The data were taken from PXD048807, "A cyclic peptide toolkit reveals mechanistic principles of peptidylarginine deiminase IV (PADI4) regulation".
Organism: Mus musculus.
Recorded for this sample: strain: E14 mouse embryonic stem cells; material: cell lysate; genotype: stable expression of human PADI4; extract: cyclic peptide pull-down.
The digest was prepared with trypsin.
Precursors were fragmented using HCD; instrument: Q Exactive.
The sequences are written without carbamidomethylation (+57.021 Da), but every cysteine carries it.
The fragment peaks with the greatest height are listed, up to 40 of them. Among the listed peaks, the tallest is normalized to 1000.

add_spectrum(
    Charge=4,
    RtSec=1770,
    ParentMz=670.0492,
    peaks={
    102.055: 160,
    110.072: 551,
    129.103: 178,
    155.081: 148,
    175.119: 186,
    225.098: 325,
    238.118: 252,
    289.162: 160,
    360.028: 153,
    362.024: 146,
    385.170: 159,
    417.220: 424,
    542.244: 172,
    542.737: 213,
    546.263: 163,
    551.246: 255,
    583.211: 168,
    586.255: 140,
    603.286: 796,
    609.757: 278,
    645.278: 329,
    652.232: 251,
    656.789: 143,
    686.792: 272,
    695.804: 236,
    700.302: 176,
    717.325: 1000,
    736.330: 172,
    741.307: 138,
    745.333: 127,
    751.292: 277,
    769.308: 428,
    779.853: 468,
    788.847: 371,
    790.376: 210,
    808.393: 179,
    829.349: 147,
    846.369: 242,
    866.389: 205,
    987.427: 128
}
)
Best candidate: HSENDSVPSQHATVSPGTENGEQNR, near certain
Modified residues: none | Calculated mass: 2676.1760 Da | Precursor error: -3.1 ppm | Cleavages seen: 15 of 24 | Protein's organism: Mus musculus
Fragment matches:
102.055: imm(E)
110.072: imm(H)
155.081: int(PG)
175.119: y1
225.098: b2
289.162: y2
385.170: int(PGTE)
417.220: y3
542.244: y10-H2O^2
542.737: y10-NH3^2
546.263: y4
551.246: y10^2
583.211: b5
586.255: y5-NH3
603.286: y5
609.757: b11^2
645.278: b12^2
652.232: b6-H2O
686.792: b13-H2O^2
695.804: b13^2
700.302: y6-NH3
717.325: y6
736.330: b14-H2O^2
745.333: b14^2
751.292: b7-H2O
769.308: b7
779.853: b15-H2O^2
788.847: b15^2
829.349: y7-NH3
846.369: y7